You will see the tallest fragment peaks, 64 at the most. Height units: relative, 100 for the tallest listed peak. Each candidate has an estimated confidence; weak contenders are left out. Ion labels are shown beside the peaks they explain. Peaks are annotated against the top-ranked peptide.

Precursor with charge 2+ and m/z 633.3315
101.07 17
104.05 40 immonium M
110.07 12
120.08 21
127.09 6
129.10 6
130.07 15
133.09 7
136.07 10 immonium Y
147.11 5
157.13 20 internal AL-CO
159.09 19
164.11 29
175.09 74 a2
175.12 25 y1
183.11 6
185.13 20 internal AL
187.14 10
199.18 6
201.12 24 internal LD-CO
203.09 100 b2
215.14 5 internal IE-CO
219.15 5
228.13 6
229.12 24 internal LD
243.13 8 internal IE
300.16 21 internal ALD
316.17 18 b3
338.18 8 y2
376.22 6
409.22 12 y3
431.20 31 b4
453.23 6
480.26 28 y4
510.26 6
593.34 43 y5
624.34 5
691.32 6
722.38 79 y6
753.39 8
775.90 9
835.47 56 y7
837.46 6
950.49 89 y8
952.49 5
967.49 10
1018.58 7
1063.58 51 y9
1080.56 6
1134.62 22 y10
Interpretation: MALDIEIAAYR (prob. 0.99)
Modified residues: none
Elemental formula: C56H92N14O17S
Bonds covered: 10 of 10
Precursor neutral mass: 1264.648 Da
Order not shown by the fragments: none

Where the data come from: Taxonomy: Mus musculus. The sample: material: brain. The proteins had been digested by trypsin. MS instrument: Q Exactive.